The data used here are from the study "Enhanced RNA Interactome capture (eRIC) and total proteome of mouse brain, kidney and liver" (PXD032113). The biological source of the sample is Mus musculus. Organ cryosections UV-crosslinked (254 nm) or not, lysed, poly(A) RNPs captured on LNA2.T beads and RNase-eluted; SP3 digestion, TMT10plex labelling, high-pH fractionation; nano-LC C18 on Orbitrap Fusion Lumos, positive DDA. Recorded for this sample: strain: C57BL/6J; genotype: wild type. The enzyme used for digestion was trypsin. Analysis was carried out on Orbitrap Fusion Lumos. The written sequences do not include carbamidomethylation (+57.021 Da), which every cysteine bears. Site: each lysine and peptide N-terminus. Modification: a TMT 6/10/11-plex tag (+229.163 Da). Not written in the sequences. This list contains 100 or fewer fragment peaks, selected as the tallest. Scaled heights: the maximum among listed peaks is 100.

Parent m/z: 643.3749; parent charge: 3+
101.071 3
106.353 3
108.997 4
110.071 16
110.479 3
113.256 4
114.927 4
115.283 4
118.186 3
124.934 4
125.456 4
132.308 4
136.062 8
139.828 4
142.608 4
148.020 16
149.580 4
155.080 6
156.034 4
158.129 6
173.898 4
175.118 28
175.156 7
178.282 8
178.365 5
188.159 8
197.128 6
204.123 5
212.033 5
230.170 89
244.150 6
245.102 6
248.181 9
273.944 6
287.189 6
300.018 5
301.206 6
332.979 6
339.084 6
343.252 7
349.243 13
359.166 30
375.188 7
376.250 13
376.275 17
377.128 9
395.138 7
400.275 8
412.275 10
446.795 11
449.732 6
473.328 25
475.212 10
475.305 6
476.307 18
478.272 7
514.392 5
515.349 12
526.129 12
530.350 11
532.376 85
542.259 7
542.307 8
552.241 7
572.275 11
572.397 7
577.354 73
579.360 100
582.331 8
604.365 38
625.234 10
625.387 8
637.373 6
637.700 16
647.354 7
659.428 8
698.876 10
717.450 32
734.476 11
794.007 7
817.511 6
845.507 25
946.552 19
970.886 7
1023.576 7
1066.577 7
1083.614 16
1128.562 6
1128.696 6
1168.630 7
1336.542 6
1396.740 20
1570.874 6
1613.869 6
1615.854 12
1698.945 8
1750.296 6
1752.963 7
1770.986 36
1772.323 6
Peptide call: FVQLQHGEIDKR
Est. probability: 99%
Modified residues: only the fixed ones; Molecular formula: C81[13C]8H144N22[15N]2O23; Matched intensity: 38%; Bond coverage: 8 of 11; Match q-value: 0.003; Protein: Cytoplasmic polyadenylation element-binding protein 4 (Cpeb4, Q7TN98); Organism: Mus musculus; Observed mass: 1927.103 Da
Fragment annotation:
imm Q	101.071
imm H	110.071
y_1	175.118
cleaved tag	230.170
a_1	349.243
b_2	476.307
y_2-NH3	515.349
y_2	532.376
y_7²⁺	542.307
b_3	604.365
parent-H2O³⁺	637.373
parent-NH3³⁺	637.700
b_10²⁺	698.876
b_4	717.450
a_5	817.511
b_5	845.507
y_6	946.552
y_7-NH3	1066.577
y_7	1083.614
b_8	1168.630
b_10	1396.740